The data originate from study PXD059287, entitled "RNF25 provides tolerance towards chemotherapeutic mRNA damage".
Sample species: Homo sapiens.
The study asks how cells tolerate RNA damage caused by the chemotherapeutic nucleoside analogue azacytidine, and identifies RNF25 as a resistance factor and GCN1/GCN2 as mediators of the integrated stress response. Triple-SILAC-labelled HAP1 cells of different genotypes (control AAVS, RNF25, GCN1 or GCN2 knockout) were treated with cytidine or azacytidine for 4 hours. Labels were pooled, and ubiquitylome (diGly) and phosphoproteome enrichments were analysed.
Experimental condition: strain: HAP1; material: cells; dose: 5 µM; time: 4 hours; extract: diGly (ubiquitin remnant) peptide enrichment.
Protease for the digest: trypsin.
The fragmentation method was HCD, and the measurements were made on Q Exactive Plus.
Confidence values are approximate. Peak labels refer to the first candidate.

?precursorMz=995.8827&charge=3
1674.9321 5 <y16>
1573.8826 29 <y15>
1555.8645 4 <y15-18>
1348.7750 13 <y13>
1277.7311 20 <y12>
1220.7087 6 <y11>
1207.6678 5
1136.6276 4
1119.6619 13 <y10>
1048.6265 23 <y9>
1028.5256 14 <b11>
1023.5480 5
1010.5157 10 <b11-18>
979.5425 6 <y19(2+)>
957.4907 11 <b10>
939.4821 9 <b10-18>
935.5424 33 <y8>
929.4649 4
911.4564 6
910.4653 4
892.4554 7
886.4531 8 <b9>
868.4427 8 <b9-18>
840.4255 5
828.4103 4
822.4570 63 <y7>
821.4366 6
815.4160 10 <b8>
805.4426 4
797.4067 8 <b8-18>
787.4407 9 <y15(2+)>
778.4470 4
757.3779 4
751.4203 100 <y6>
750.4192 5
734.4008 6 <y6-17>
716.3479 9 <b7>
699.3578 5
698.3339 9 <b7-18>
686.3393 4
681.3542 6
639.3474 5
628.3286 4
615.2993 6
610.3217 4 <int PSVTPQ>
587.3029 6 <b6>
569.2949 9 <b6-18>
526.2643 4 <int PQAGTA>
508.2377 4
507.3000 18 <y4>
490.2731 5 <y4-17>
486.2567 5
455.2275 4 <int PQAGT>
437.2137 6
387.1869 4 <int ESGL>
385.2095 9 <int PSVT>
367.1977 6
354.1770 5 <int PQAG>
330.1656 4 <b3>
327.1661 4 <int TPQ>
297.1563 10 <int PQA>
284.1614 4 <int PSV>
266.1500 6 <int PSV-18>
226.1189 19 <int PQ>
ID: TVESGLEVAAAPSVTPQAGTALLAPFPTQR(+6.02)
Reliability: 90%
Modifications: a heavy SILAC label on R30; Molecular formula: C126[13C]6H215N35O43; Mass error: +11.7 ppm; Matched intensity: 82%; Source protein: Host cell factor 1 (HCFC1, P51610); Measured neutral mass: 2984.626 Da; Order not shown by the fragments: T1-E3, S4-L6, P12-V14, P16-Q17, P25-F26, P27-R30